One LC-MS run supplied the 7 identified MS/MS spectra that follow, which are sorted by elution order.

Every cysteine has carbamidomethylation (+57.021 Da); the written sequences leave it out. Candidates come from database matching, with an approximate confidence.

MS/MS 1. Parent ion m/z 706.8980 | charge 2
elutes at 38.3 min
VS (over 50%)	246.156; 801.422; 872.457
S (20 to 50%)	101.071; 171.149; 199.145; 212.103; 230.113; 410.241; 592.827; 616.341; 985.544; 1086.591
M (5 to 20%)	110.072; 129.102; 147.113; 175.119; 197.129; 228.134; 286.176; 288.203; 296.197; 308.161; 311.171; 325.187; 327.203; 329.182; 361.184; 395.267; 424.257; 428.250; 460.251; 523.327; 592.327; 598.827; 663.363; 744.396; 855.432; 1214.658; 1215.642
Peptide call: VVQTLAGQGVVDAR (99%)
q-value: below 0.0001 | Residues the ladder does not order: G9-V10
Labelled peaks:
| m/z | ion |
|---|---|
| 872.457 | y9+ |
| 246.156 | y2+ |
| 801.422 | y8+ |
| 171.149 | a2+ |
| 101.071 | immonium Q |
| 985.544 | y10+ |
| 616.341 | y6+ |
| 1086.591 | y11+ |
| 212.103 | QT-H2O internal |
| 199.145 | b2+ |
| 410.241 | b4-H2O+ |
| 230.113 | QT internal |
| 175.119 | y1+ |
| 327.203 | b3+ |
| 428.250 | b4+ |
| 228.134 | VQ internal |
| 311.171 | VQT-H2O internal |
| 361.184 | y3+ |
| 460.251 | y4+ |
| 744.396 | y7+ |
| 523.327 | b5-H2O+ |
| 1214.658 | y12+ |
| 598.827 | y12-H2O++ |
| 329.182 | VQT internal |
| 286.176 | TLA internal |
| 855.432 | y9-NH3+ |

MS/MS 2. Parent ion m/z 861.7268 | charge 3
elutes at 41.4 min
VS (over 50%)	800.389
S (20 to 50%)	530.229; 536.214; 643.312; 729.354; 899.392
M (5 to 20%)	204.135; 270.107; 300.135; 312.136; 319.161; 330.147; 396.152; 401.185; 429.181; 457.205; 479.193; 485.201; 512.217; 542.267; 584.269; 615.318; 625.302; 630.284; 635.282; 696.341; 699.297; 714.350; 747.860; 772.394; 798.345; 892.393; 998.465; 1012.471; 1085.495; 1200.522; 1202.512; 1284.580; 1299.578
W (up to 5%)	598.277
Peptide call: RQETDVAPDGSGAVDSVTYVGCDGK (99%)
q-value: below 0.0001 | Residues the ladder does not order: R1-D5, P8-D9, G10-A13, G24-K25
Labelled peaks:
| m/z | ion |
|---|---|
| 800.389 | b7+ |
| 536.214 | y5+ |
| 899.392 | y8+ |
| 729.354 | b6+ |
| 892.393 | y18++ |
| 1200.522 | y11+ |
| 630.284 | b5+ |
| 635.282 | y6+ |
| 798.345 | y7+ |
| 772.394 | a7+ |
| 1085.495 | y10+ |
| 1284.580 | b13+ |
| 485.201 | PDGSGA internal |
| 204.135 | y2+ |
| 1299.578 | y12+ |
| 319.161 | y3+ |
| 270.107 | PDG internal |
| 998.465 | y9+ |
| 479.193 | y4+ |
| 1012.471 | b9+ |
| 598.277 | b12-H2O++ |

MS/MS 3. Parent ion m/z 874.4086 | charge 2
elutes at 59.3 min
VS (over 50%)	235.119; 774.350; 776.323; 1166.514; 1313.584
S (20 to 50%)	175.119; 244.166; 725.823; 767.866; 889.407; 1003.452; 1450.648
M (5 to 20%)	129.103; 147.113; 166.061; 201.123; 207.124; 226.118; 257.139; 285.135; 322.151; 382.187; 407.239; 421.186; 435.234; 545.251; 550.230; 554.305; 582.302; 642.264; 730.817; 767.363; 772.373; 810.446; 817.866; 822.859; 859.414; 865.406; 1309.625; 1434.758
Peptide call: LSPHFYNLPEEMDR (99%)
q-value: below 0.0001 | Residues the ladder does not order: P9-E10, M12-D13
Labelled peaks:
| m/z | ion |
|---|---|
| 235.119 | PH internal |
| 1313.584 | y10+ |
| 1166.514 | y9+ |
| 776.323 | y6+ |
| 774.350 | y12++ |
| 175.119 | y1+ |
| 1003.452 | y8+ |
| 725.823 | y11++ |
| 1450.648 | y11+ |
| 889.407 | y7+ |
| 207.124 | PH-CO internal |
| 865.406 | p-H2O++ |
| 435.234 | b4+ |
| 285.135 | HF internal |
| 382.187 | PHF internal |
| 772.373 | PHFYNL internal |
| 582.302 | b5+ |
| 407.239 | a4+ |
| 201.123 | b2+ |
| 550.230 | y4+ |
| 421.186 | y3+ |
| 545.251 | PHFY internal |
| 257.139 | HF-CO internal |
| 1309.625 | b11-H2O+ |
| 322.151 | SPH internal |
| 554.305 | a5+ |
| 859.414 | b7+ |
| 817.866 | y13++ |

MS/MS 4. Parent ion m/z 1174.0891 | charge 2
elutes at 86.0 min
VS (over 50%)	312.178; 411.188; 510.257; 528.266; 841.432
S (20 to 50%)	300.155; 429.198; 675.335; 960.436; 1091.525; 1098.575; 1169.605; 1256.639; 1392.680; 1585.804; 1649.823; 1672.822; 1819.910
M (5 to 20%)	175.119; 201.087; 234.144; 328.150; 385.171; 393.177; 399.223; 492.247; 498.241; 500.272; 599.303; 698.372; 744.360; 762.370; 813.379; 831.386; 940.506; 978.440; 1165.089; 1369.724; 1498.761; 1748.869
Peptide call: EAVVEAVGSLPTHAEFSEFLSK (90%)
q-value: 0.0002 | Residues the ladder does not order: E1-A2, G8-L10, P11-L20, S21-K22
Labelled peaks:
| m/z | ion |
|---|---|
| 510.257 | b5-H2O+ |
| 528.266 | b5+ |
| 1392.680 | y12+ |
| 1819.910 | y17+ |
| 300.155 | b3+ |
| 1649.823 | y15+ |
| 599.303 | b6+ |
| 1165.089 | p-H2O++ |
| 201.087 | b2+ |
| 399.223 | b4+ |
| 1748.869 | y16+ |
| 500.272 | a5+ |
| 234.144 | y2+ |
| 698.372 | b7+ |

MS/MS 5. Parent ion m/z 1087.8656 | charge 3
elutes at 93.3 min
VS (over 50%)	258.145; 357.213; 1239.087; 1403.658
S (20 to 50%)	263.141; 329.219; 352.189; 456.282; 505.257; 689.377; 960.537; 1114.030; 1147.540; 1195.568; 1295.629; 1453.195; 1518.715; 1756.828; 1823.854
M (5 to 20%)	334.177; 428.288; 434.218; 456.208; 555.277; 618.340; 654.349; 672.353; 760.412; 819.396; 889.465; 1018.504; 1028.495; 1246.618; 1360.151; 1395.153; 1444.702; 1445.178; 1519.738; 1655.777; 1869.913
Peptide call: SGLVVSEISYGNWITHGSQVEEEAALACVR (99%)
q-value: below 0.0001 | Residues the ladder does not order: S1-L3, G11-N12, G17-Q19, C28-R30
Labelled peaks:
| m/z | ion |
|---|---|
| 258.145 | b3+ |
| 357.213 | b4+ |
| 1403.658 | y25++ |
| 1239.087 | y22++ |
| 1453.195 | y26++ |
| 329.219 | a4+ |
| 1518.715 | y14+ |
| 456.282 | b5+ |
| 1295.629 | y23++ |
| 505.257 | y4+ |
| 1195.568 | y21++ |
| 1114.030 | y20++ |
| 1147.540 | y10+ |
| 1756.828 | y16+ |
| 689.377 | y6+ |
| 1655.777 | y15+ |
| 618.340 | y5+ |
| 434.218 | y3+ |
| 1018.504 | y9+ |
| 1360.151 | y24++ |
| 760.412 | y7+ |
| 672.353 | b7+ |
| 654.349 | b7-H2O+ |
| 1246.618 | y11+ |
| 819.396 | y15-H2O++ |
| 889.465 | y8+ |
| 428.288 | a5+ |
| 1395.153 | y25-NH3++ |
| 1028.495 | y18++ |
| 1869.913 | y17+ |

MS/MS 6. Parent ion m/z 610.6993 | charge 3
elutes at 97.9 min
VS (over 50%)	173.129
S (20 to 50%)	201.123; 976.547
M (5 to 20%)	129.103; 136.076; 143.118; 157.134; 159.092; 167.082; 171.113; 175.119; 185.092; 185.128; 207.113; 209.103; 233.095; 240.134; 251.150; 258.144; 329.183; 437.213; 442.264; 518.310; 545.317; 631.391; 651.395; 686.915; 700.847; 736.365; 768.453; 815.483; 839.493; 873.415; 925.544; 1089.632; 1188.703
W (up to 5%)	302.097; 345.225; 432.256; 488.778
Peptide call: SLGSLALVLHAHLPFVR (99%)
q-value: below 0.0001 | Residues the ladder does not order: S1-L2, S4-L5, P14-V16
Labelled peaks:
| m/z | ion |
|---|---|
| 173.129 | a2+ |
| 201.123 | b2+ |
| 976.547 | y8+ |
| 157.134 | LA-CO internal |
| 518.310 | y4+ |
| 175.119 | y1+ |
| 815.483 | y15++ |
| 768.453 | y6+ |
| 1089.632 | y9+ |
| 839.493 | y7+ |
| 686.915 | y12++ |
| 185.128 | LA internal |
| 258.144 | b3+ |
| 240.134 | b3-H2O+ |
| 143.118 | LG-CO internal |
| 545.317 | y9++ |
| 631.391 | y5+ |
| 329.183 | GSLA internal |
| 171.113 | LG internal |
| 251.150 | LH internal |
| 1188.703 | y10+ |
| 651.395 | y11++ |
| 209.103 | HA internal |
| 488.778 | y8++ |

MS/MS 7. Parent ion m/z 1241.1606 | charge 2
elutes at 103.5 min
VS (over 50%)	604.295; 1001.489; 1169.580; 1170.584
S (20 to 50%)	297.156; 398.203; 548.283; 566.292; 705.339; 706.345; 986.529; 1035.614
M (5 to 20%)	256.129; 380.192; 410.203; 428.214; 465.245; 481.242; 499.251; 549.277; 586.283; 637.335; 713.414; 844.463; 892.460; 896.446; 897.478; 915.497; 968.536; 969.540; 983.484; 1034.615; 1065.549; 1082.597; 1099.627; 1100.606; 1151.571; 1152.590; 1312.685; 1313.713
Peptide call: MTGLLTQVAALAAAPAPAQTPASATAS (90%)
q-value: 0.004 | Residues the ladder does not order: M1-V8, P15-A16, P17-Q19, P21-S27
Labelled peaks:
| m/z | ion |
|---|---|
| 1170.584 | y13+ isotope |
| 1169.580 | y13+ |
| 604.295 | y7+ |
| 1001.489 | y11+ |
| 566.292 | PAPAQT internal |
| 986.529 | b10+ |
| 297.156 | PAQ internal |
| 705.339 | y8+ |
| 398.203 | PAQT internal |
| 1099.627 | b11+ |
| 969.540 | b10-H2O+ isotope |
| 499.251 | PASATA internal |
| 586.283 | y7-H2O+ |
| 844.463 | b8+ |
| 968.536 | b10-H2O+ |
| 983.484 | y11-H2O+ |
| 1082.597 | b11-NH3+ |
| 428.214 | PASAT internal |
| 465.245 | PAPAQ internal |
| 897.478 | b9-H2O+ |
| 915.497 | b9+ |
| 1151.571 | y13-H2O+ |
| 256.129 | PAS internal |

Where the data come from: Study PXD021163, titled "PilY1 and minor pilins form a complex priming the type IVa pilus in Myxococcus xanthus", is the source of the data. Sample origin: Myxococcus xanthus DK 1622. For digestion, trypsin was used. For these measurements the instrument was Q Exactive.